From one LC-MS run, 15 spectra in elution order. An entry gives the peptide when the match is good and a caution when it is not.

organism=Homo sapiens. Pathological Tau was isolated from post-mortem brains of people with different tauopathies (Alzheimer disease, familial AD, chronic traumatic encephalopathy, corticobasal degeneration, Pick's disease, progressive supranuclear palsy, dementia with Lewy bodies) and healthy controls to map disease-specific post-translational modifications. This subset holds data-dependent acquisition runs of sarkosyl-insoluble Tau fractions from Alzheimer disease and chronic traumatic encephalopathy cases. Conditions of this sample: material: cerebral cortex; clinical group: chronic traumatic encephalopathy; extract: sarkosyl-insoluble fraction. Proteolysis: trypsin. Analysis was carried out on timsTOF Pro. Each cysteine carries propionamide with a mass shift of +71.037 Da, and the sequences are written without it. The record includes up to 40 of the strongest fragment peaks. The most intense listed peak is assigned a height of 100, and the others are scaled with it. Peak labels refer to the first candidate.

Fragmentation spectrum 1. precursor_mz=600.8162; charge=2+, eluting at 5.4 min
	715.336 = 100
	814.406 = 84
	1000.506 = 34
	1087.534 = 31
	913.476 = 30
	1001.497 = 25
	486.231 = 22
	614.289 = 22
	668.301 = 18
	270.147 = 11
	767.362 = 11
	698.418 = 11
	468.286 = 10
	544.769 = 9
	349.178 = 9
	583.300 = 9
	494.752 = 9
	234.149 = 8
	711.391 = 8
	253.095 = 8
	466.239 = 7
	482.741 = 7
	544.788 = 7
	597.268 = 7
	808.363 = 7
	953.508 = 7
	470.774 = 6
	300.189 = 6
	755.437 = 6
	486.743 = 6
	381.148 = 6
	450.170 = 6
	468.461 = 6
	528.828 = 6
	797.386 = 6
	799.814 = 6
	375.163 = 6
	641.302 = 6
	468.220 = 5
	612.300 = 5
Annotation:
486.23  y4
614.29  y5
715.34  y6
814.41  y7
913.48  y8
1000.51  y9
1087.53  y10
468.22  y4-H2O
597.27  y5-NH3
797.39  y7-NH3
270.15  b3-H2O
468.29  b5-H2O
253.10  internal-HD
300.19  internal-VVT
466.24  internal-VTQH
Ranking:
  LSSVVTQHDSK - 0.99
Chemical formula: C50H85N15O19 | Monoisotopic mass: 1199.6146 Da

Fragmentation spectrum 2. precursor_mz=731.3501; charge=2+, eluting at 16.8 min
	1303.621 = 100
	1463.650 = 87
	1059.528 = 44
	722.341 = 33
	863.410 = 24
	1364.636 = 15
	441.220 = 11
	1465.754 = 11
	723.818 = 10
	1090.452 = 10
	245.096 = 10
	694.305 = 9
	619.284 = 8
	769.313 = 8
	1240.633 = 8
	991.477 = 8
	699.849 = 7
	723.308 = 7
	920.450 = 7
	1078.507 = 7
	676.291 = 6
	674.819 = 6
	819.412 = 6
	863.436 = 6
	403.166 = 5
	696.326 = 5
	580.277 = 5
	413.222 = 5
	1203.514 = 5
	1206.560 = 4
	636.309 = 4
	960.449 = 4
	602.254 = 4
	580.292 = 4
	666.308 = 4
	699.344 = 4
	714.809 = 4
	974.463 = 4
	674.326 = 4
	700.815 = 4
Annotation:
863.41  y8
1059.53  y10
1206.56  y11
1303.62  y12
403.17  b4
696.33  b7
699.34  prec-CH4SO^2
722.34  prec-H2O^2
245.10  internal-PM(+15.99)
Ranking:
  ASPM(+15.99)PVPTESSSQK - 0.90
Chemical formula: C60H100N16O24S | Monoisotopic mass: 1460.6817 Da

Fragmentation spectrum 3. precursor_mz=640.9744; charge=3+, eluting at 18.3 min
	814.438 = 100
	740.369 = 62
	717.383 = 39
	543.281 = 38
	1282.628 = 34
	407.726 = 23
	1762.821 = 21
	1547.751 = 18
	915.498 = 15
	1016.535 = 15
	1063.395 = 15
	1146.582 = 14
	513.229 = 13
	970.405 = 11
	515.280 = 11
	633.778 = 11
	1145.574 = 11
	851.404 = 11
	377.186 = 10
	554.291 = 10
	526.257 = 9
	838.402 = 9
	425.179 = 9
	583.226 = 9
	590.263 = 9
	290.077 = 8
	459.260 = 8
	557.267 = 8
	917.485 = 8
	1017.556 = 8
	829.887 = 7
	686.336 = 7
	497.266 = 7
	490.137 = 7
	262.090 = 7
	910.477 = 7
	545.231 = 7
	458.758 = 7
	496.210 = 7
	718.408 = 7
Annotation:
717.38  y7
814.44  y8
407.73  y8^2
915.50  y9
1016.54  y10
1145.57  y11
1547.75  y14
838.40  y15^2
1762.82  y16
829.89  y15-NH3^2
290.08  internal-DC
1146.58  y11+i
Ranking:
  SASQDCIETTPGAQEGKK - 0.90
Chemical formula: C77H129N23O32S | Monoisotopic mass: 1919.8895 Da

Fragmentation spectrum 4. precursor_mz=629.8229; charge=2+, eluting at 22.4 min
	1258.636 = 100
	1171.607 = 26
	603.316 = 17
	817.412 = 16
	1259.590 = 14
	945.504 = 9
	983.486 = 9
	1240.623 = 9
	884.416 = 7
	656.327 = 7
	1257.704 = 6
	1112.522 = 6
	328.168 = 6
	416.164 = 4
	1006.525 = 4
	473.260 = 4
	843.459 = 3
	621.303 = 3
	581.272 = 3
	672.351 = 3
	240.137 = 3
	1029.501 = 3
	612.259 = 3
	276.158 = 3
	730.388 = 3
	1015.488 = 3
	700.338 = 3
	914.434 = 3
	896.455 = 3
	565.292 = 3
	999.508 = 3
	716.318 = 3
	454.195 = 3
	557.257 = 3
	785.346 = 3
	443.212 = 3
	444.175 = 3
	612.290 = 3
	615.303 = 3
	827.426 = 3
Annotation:
276.16  y2
603.32  y5
817.41  y7
945.50  y8
473.26  y8^2
1171.61  y10
557.26  b5
656.33  b6
884.42  b8
983.49  b9
1112.52  b10
621.30  prec-NH3^2
1258.64  prec
328.17  internal-VPM
Ranking:
  SPEKDVPMVEK - 0.99
Chemical formula: C54H91N13O19S | Monoisotopic mass: 1257.6275 Da

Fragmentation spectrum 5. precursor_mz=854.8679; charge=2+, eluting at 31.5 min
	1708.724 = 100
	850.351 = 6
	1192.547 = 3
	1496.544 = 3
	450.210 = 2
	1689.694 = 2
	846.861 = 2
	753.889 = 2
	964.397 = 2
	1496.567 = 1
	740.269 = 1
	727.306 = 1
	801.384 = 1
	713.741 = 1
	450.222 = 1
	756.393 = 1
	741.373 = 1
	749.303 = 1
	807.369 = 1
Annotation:
450.21  y4
850.35  y7
964.40  y8
1496.57  y12
740.27  y12-NH3^2
727.31  b6-H2O
Ranking:
  LVCNDENPCEGMSR - 0.90
Chemical formula: C66H109N21O26S3 | Monoisotopic mass: 1707.7015 Da

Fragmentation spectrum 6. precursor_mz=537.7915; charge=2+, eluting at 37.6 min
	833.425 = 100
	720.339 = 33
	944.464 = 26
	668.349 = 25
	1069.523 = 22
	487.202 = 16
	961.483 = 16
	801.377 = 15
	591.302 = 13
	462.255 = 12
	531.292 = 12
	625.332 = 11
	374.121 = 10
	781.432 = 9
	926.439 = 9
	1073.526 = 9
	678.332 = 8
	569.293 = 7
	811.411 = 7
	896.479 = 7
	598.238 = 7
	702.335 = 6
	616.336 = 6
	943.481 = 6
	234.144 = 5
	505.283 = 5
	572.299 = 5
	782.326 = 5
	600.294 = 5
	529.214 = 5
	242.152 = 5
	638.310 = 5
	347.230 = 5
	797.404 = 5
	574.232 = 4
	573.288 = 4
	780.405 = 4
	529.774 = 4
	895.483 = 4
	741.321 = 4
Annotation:
234.14  y2
347.23  y3
462.26  y4
591.30  y5
720.34  y6
833.43  y7
961.48  y8
242.15  b2
573.29  y5-H2O
702.34  y6-H2O
943.48  y8-H2O
944.46  y8-NH3
374.12  internal-EED
487.20  internal-LEED
Ranking:
  IQLEEDISK - 0.99
Chemical formula: C46H79N11O18 | Monoisotopic mass: 1073.5605 Da

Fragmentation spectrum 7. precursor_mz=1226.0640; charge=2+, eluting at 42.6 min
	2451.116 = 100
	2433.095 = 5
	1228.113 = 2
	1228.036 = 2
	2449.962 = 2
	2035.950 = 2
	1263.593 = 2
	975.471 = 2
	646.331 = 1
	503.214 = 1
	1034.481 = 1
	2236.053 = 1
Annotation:
1034.48  y11
1263.59  y14
2035.95  y22
2236.05  y24
503.21  b5
2451.12  prec
Ranking:
  NTAESPISESTATAGSGSSANLDAGR - 0.60
  something else - 0.40

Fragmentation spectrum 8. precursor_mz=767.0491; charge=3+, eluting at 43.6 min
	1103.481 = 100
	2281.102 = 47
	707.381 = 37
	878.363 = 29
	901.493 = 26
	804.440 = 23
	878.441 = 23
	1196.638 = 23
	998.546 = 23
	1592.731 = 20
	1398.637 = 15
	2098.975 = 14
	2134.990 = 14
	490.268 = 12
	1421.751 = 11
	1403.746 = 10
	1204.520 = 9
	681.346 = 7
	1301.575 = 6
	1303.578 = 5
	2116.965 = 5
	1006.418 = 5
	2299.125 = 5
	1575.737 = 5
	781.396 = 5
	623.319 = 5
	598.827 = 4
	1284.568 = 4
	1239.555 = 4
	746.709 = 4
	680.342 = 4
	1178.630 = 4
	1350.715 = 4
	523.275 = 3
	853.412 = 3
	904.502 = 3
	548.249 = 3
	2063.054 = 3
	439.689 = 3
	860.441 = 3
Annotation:
878.36  y7
439.69  y7^2
1006.42  y9
1103.48  y10
1204.52  y11
1301.58  y12
1398.64  y13
1592.73  y15
707.38  b7
804.44  b8
901.49  b9
998.55  b10
1196.64  b12
598.83  b12^2
1350.72  b14
1421.75  b15
1284.57  y12-NH3
1575.74  y15-NH3
1178.63  b12-H2O
1403.75  b15-H2O
2299.13  prec
490.27  internal-PPPPT
Ranking:
  SGLQHLAPPPPTPGAPCSESER - 0.90
Chemical formula: C98H155N29O33S | Monoisotopic mass: 2298.1063 Da

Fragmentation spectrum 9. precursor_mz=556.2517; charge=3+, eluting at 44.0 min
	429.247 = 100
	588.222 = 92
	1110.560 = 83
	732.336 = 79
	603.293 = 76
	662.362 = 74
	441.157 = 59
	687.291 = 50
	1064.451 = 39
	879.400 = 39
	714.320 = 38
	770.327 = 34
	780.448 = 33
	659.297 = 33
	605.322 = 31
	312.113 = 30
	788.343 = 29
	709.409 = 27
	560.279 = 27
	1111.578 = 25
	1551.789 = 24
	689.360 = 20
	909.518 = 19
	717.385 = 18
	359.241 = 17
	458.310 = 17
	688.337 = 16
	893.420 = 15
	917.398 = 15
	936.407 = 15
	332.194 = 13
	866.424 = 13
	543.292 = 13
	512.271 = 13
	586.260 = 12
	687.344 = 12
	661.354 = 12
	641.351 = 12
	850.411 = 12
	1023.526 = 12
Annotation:
332.19  y4
429.25  y5
603.29  y6
732.34  y7
879.40  y8
312.11  b2
441.16  b3
588.22  b4
687.29  b5
788.34  b6
1064.45  b8
586.26  y6-NH3
714.32  y7-H2O
770.33  b6-H2O
917.40  b7-H2O
659.30  a5
Ranking:
  CHEFVTFECPGAGK - 0.99
Chemical formula: C73H107N19O22S2 | Monoisotopic mass: 1665.7279 Da

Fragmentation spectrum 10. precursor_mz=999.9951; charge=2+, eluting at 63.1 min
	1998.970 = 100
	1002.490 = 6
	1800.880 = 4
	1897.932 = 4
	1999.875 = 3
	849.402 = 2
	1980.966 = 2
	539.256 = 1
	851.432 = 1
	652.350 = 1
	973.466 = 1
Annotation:
849.40  y8
1800.88  y17
1897.93  y18
539.26  b5
652.35  b6
851.43  b8
1002.49  y10-NH3
1998.97  prec
Ranking:
  TPGPWLQAEAVGQSSDDIK - 0.90
Chemical formula: C87H135N23O31 | Monoisotopic mass: 1997.9694 Da

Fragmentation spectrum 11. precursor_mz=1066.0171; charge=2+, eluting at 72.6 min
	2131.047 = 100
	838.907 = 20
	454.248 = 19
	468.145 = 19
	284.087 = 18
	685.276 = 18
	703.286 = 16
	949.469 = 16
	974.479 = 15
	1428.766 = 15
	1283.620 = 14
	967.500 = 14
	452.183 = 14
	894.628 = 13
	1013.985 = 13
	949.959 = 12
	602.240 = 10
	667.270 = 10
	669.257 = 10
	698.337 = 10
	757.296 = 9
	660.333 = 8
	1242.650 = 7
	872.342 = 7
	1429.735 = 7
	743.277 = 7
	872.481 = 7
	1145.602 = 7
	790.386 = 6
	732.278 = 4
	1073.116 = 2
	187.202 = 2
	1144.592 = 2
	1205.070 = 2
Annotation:
660.33  y6
872.48  y8
1242.65  y12
1428.77  y13
602.24  b6
703.29  b7
454.25  y4-H2O
284.09  b3-NH3
685.28  b7-H2O
872.34  b8-NH3
Ranking:
  NADDVSTWVAAEIVTSHTSK - 0.90
Chemical formula: C91H143N25O34 | Monoisotopic mass: 2130.0229 Da

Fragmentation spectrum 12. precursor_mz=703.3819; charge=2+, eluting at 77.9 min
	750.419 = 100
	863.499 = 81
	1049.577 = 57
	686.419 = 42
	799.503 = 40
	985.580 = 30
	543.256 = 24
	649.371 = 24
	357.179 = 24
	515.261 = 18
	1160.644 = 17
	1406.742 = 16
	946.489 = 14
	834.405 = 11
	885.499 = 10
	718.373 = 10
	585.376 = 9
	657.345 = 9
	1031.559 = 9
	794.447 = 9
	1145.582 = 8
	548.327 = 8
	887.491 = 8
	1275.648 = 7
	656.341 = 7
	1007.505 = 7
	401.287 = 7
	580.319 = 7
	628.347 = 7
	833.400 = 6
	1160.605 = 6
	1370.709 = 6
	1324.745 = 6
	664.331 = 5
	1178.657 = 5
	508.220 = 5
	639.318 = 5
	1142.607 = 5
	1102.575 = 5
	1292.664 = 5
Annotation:
401.29  y3
548.33  y4
649.37  y5
750.42  y6
863.50  y7
1049.58  y8
1292.66  y10
357.18  b3
543.26  b4
656.34  b5
585.38  y5-CH4SO
686.42  y6-CH4SO
799.50  y7-CH4SO
985.58  y8-CH4SO
1160.61  y9-NH3
580.32  y9-H2O^2
1275.65  y10-NH3
639.32  b5-NH3
515.26  a4
628.35  a5
Ranking:
  LDQWLTTM(+15.99)LLR - 0.99
Chemical formula: C63H104N16O18S | Monoisotopic mass: 1404.7435 Da

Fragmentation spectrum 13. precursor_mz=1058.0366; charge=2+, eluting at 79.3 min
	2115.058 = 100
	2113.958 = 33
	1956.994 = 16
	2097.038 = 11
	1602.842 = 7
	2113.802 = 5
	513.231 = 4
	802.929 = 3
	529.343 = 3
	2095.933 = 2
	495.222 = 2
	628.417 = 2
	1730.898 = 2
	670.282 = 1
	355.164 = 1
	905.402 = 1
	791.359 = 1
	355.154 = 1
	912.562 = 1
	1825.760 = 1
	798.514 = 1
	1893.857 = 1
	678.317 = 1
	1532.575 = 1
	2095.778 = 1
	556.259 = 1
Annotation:
529.34  y4
628.42  y5
798.51  y7
912.56  y8
1602.84  y14
1730.90  y15
1956.99  y17
513.23  b5
495.22  b5-H2O
2115.06  prec
Ranking:
  GTPEQPQCGFSNAVVQILR - 0.90
Chemical formula: C91H147N27O29S | Monoisotopic mass: 2114.0579 Da

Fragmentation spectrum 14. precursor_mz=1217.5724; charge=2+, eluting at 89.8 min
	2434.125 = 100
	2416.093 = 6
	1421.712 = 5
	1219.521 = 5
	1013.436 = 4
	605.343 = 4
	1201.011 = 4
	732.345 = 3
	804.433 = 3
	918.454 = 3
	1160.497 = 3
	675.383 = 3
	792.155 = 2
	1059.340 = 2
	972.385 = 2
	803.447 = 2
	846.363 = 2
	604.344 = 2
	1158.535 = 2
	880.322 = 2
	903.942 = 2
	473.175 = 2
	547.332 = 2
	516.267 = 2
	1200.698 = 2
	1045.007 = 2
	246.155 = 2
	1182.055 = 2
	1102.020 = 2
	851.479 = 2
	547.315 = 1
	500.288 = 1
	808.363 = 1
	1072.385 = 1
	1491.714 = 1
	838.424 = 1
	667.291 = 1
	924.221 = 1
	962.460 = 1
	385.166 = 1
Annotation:
246.16  y2
547.32  y5
604.34  y6
675.38  y7
803.45  y8
918.45  y9
1421.71  y13
962.46  y17^2
1182.06  y20^2
1013.44  b8
1160.50  b9
2434.13  prec
Ranking:
  AFEYNM(+15.99)QIFNELDQAGSTLAR - 0.90
Chemical formula: C106H160N28O36S | Monoisotopic mass: 2433.1271 Da

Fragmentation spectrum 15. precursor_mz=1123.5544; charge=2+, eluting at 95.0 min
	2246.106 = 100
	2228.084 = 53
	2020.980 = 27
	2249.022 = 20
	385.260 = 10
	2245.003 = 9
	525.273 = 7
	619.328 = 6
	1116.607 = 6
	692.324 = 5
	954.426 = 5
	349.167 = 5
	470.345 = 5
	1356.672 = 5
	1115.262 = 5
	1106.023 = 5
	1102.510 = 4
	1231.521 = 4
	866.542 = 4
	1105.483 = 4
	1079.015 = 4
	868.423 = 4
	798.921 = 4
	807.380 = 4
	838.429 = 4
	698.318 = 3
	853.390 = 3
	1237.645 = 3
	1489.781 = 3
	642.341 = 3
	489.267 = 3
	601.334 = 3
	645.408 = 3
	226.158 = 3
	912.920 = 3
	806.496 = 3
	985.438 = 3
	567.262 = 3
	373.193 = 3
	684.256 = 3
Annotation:
385.26  y3
645.41  y5
1489.78  y13
2020.98  y17
853.39  b7-NH3
954.43  b8-NH3
2246.11  prec
Ranking:
  QPPPCYLTAWDGSNFLPLR - 0.60
  something else - 0.40